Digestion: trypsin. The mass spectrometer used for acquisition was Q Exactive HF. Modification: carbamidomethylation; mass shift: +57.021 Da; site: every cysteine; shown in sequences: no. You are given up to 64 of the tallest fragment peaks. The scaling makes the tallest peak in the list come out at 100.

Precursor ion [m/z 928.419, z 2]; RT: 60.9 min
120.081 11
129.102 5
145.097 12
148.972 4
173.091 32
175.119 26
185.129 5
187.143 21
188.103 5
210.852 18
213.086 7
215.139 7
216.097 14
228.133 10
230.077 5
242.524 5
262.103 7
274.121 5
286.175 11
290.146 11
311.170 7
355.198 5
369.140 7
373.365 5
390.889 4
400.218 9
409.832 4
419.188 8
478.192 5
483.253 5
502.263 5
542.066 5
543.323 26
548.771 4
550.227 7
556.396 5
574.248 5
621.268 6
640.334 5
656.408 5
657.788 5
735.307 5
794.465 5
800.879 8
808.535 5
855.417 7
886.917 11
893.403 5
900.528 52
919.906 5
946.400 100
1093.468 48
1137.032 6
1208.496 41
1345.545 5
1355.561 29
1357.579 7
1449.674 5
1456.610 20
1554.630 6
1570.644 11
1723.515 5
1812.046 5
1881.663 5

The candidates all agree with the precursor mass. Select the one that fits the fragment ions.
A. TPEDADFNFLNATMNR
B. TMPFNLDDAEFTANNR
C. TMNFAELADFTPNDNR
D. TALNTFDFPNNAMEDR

Option: D; peptide: TALNTFDFPNNAMEDR.

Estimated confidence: almost certain
Peaks accounted for:
m/z 175.12: y1 +R
m/z 290.15: y2 +D
m/z 419.19: y3 +E
m/z 550.23: y4 +M
m/z 621.27: y5 +A
m/z 735.31: y6 +N
m/z 946.40: y8 +PN
m/z 1093.47: y9 +F
m/z 1208.50: y10 +D
m/z 1355.56: y11 +F
m/z 1456.61: y12 +T
m/z 1570.64: y13 +N
m/z 173.09: b2 +TA
m/z 286.18: b3 +L
m/z 400.22: b4 +N
m/z 483.25: b5-H2O
m/z 893.40: b8-NH3
m/z 145.10: a2
m/z 919.91: parent-NH3²⁺
m/z 185.13: int(AL)
m/z 188.10: int(NT-CO)
m/z 216.10: int(NT)
m/z 228.13: int(LN)
m/z 478.19: int(NTFD)
m/z 120.08: imm F